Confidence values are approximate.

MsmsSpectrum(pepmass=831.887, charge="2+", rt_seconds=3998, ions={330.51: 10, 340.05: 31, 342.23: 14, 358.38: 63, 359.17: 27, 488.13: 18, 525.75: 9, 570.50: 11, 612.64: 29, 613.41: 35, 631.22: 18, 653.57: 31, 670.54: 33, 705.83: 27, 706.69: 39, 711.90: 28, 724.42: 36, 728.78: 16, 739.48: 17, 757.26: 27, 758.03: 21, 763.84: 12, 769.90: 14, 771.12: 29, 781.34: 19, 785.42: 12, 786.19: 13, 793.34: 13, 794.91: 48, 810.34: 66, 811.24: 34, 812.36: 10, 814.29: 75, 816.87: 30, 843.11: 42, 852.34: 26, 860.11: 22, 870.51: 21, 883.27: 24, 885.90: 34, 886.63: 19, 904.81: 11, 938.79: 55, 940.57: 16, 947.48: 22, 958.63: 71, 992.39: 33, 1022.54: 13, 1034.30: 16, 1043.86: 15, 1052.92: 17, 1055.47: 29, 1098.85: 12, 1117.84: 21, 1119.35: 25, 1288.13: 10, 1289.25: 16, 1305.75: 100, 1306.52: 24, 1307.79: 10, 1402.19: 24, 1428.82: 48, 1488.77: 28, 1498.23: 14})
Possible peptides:
#1 GNHC[+71.0371]GIASFPSYPEI (prob. 90%)
Taxon: Homo sapiens | Neutral mass: 1661.759 Da
Annotated peaks:
y(3)	358.38
b(6)	653.57
b(7)	724.42
y(7)	852.34
b(9)-H2O	940.57
b(9)	958.63
b(10)	1055.47
b(12)	1305.75

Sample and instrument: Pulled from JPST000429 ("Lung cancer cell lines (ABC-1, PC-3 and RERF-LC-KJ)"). The biological material was derived from Homo sapiens. Experimental condition: strain: ABC-1; material: cells; health: lung adenocarcinoma. Protein digestion was performed with trypsin. Acquisition details: instrument LTQ Orbitrap, fragmentation CID. Low-resolution MS/MS; allow 0.5 m/z on fragment masses.